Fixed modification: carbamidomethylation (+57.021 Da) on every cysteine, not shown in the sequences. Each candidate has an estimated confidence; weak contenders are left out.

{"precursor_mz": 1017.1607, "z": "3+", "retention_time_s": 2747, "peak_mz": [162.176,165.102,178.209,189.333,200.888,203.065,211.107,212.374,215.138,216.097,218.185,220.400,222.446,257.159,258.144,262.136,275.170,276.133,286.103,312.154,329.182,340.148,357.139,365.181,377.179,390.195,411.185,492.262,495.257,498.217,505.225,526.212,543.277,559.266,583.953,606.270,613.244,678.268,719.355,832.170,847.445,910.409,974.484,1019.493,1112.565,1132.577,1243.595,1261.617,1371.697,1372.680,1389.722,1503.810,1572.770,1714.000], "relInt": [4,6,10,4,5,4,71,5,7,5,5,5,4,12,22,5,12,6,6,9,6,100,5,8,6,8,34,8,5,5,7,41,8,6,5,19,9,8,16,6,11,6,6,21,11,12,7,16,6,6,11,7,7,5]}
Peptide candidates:
  LN[-17.0265]EADSTIFQTESQLKELGDKLTDDQK 0.75
Peak labels: [(275.170, "y2"), (390.195, "y3"), (505.225, "y4"), (606.270, "y5"), (719.355, "y6"), (847.445, "y7"), (1019.493, "y9"), (1132.577, "y10"), (1261.617, "y11"), (1389.722, "y12"), (974.484, "y17(2+)"), (211.107, "b2"), (340.148, "b3"), (411.185, "b4"), (526.212, "b5"), (613.244, "b6"), (257.159, "y2-H2O"), (258.144, "y2-NH3"), (1243.595, "y11-H2O"), (1371.697, "y12-H2O"), (1372.680, "y12-NH3"), (312.154, "a3"), (498.217, "a5"), (203.065, "int DS"), (215.138, "int TI"), (216.097, "int SQ"), (276.133, "int FQ"), (329.182, "int SQL"), (377.179, "int FQT")]

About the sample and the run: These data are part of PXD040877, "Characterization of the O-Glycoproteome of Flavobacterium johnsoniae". Sample species: Flavobacterium johnsoniae UW101. Recorded for this sample: strain: UW101; material: soluble fraction; extract: SDS-PAGE gel bands, trypsin digest. Protein digestion was performed with trypsin. Instrument of acquisition: Orbitrap Fusion Lumos.